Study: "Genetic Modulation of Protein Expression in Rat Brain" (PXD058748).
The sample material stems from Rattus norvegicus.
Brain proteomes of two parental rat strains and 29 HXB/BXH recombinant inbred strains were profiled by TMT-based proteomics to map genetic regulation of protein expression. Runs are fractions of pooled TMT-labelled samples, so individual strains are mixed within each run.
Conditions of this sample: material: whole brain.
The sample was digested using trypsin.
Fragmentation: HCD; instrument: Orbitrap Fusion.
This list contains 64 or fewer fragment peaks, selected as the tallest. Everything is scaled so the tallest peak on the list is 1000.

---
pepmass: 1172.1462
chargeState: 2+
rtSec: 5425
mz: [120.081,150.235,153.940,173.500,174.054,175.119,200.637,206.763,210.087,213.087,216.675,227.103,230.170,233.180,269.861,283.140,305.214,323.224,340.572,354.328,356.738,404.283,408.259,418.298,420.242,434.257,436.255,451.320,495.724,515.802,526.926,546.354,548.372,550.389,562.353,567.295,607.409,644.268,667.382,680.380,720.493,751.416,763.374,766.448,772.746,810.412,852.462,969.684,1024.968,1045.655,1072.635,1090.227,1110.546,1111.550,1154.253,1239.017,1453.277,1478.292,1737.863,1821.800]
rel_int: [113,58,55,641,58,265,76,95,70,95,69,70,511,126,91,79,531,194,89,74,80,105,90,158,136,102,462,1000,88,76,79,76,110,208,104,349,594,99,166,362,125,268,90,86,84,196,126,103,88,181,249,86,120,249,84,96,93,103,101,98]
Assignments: y1 (451.320); y2 (550.389); y3 (607.409); y4 (720.493); y7 (1045.655); b1 (436.255); b2 (567.295); b3 (680.380); b4 (751.416); b5 (852.462); b7 (1110.546); a1 (408.259); intact tag (305.214)
Proposed sequence: [TMTpro]-MMLATEETSPDLIGVK[TMTpro] [99%]
Modifications: a TMTpro tag on the N-terminus and a TMTpro tag on K16 | Precursor mass error: +2.4 ppm | Backbone bonds with an ion: 11 of 15 | Measured neutral mass: 2342.278 Da